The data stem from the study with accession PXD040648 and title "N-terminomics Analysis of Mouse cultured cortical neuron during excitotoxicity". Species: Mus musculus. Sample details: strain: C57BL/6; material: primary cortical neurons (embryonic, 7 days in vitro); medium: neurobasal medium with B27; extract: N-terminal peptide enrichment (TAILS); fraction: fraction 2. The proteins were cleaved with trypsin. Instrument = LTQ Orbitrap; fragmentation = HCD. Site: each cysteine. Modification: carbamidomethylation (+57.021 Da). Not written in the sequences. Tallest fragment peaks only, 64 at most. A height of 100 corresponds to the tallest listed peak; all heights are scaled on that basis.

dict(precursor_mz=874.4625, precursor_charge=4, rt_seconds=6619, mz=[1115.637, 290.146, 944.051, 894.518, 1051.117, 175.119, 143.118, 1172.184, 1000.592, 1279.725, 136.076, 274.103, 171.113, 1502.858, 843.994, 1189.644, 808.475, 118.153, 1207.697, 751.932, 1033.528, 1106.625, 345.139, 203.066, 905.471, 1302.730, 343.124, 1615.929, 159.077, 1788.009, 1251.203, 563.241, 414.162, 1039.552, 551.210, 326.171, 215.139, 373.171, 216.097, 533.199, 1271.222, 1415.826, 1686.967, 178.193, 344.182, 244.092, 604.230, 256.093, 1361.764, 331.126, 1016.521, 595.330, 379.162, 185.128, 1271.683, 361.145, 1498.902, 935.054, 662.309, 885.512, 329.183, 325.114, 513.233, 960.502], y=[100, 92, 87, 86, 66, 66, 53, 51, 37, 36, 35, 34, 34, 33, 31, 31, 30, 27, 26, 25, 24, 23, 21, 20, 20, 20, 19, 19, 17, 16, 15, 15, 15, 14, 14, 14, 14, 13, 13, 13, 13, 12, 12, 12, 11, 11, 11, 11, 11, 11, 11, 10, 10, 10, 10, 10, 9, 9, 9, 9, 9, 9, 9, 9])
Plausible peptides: {"AVSDASAGDYGSAIETLVTAISLIK(me2)QSK(me2)VSADDR": "highly likely, 90%"}
Modifications: dimethylation on K25 and dimethylation on K28
Monoisotopic mass: 3493.8152 Da
Precursor mass error: +1.6 ppm
Share of listed intensity explained: 88%
Bonds covered: 23 of 33
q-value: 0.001
Taxon: Mus musculus
Observed mass: 3493.821 Da
Assigned peaks: 175.119 (y1); 290.146 (y2); 563.241 (y5); 662.309 (y6); 905.471 (y8); 1033.528 (y9); 1189.644 (y10); 595.330 (y10^2); 1302.730 (y11); 1415.826 (y12); 1502.858 (y13); 751.932 (y13^2); 1615.929 (y14); 808.475 (y14^2); 1686.967 (y15); 843.994 (y15^2); 1788.009 (y16); 894.518 (y16^2); 944.051 (y17^2); 1000.592 (y18^2); 1051.117 (y19^2); 1115.637 (y20^2); 1172.184 (y21^2); 1207.697 (y22^2); 1251.203 (y23^2); 1279.725 (y24^2); 171.113 (b2); 373.171 (b4); 885.512 (y16-H2O^2); 935.054 (y17-H2O^2); 1106.625 (y20-H2O^2); 1271.222 (y24-NH3^2); 513.233 (b6-H2O); 143.118 (a2); 159.077 (internal AS); 185.128 (internal AI); 203.066 (internal SD); 215.139 (internal TL); 216.097 (internal QS); 244.092 (internal AGD); 256.093 (internal SDA-H2O); 274.103 (internal SDA); 326.171 (internal IET-H2O); 329.183 (internal GSAI); 331.126 (internal SAGD); 344.182 (internal IET); 345.139 (internal DASA); 379.162 (internal YGSA); 136.076 (imm. Y)